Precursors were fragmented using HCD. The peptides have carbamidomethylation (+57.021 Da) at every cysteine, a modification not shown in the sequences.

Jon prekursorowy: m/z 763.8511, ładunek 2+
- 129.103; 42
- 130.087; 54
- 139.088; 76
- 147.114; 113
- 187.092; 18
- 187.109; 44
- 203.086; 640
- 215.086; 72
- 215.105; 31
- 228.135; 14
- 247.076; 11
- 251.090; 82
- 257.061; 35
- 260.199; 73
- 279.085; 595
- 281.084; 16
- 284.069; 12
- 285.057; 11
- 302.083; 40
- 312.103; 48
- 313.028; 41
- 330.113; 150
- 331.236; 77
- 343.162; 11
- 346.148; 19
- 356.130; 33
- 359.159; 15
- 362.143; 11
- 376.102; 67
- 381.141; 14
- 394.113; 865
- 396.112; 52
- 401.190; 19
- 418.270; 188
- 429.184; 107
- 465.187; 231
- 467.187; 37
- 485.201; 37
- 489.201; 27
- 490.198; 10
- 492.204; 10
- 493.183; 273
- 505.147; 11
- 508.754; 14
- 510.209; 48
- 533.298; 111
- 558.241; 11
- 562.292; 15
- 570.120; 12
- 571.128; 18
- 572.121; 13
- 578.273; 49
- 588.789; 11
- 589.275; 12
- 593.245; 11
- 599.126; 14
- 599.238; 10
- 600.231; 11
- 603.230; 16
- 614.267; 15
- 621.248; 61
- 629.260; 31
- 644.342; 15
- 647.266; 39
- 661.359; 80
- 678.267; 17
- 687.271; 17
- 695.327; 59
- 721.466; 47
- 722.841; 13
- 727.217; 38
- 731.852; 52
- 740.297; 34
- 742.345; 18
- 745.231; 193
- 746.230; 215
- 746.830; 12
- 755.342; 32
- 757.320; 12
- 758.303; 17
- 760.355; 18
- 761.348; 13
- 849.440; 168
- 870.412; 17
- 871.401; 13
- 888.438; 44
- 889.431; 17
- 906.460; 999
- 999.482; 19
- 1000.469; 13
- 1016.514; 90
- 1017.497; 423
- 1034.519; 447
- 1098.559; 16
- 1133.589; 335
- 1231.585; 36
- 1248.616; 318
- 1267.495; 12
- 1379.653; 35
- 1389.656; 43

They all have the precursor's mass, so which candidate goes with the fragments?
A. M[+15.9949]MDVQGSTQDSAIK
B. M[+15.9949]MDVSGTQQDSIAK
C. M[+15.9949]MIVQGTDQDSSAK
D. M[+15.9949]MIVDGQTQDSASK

A, which is M[+15.9949]MDVQGSTQDSAIK. The matched b and y ions number 18 for A, 12 for B, 4 for C and 4 for D.

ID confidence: 85%
Could also be: MM[+15.9949]DVQGSTQDSAIK [10%]
Peak identities for the first candidate:
147.114	y1 +K
260.199	y2 +I
331.236	y3 +A
418.270	y4 +S
533.298	y5 +D
661.359	y6 +Q
849.440	y8 +ST
906.460	y9 +G
1034.519	y10 +Q
1133.589	y11 +V
1248.616	y12 +D
1379.653	y13 +M
279.085	b2 +M[+15.9949]M
394.113	b3 +D
493.183	b4 +V
621.248	b5 +Q
678.267	b6 +G
1267.495	b12
129.103	y1-H2O
130.087	y1-NH3
889.431	y9-NH3
1016.514	y10-H2O
1017.497	y10-NH3
508.754	y10-H2O++
1231.585	y12-NH3
215.086	b2-CH4SO
330.113	b3-CH4SO
376.102	b3-H2O
429.184	b4-CH4SO
603.230	b5-H2O
614.267	b6-CH4SO
251.090	a2
465.187	a4
593.245	a5
731.852	precursor-CH4SO++
755.342	precursor-NH3++
187.109	internal-DV-CO
215.105	internal-DV
228.135	internal-VQ
247.076	internal-MD
343.162	internal-DVQ
346.148	internal-MDV